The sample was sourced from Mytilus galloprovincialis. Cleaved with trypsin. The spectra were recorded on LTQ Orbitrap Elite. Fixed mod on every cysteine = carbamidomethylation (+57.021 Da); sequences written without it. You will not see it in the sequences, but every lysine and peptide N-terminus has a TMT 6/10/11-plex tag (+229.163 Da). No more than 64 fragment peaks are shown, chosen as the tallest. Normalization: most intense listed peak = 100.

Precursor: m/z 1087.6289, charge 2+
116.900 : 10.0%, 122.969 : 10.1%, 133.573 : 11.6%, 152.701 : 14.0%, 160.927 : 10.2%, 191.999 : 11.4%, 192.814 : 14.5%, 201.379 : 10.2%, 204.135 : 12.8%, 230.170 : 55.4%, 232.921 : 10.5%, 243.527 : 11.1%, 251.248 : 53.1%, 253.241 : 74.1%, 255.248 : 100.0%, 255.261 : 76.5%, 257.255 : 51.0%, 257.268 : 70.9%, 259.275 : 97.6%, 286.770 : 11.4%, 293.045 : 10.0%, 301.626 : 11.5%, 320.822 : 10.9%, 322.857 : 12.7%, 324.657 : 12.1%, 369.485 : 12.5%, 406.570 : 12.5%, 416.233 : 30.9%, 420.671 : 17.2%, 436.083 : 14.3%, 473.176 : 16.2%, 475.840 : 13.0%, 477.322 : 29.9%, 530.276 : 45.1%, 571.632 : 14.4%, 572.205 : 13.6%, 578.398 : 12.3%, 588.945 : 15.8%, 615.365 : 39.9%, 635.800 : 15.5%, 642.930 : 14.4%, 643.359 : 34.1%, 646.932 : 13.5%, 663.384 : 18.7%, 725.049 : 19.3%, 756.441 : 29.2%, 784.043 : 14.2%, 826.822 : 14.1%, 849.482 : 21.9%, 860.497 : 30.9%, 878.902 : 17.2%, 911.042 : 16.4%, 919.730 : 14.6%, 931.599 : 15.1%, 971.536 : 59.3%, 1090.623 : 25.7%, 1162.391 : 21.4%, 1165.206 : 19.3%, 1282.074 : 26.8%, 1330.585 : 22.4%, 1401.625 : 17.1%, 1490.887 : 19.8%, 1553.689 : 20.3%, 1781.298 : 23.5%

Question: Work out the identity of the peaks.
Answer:
mz,ion
477.32,y2
663.38,y4
849.48,y6
1090.62,y8
416.23,b2
530.28,b3
643.36,b4
756.44,b5
971.54,b7
615.37,a4
230.17,intact tag

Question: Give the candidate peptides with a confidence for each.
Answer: GENLLSQIIQVSADTK
P(correct): 0.99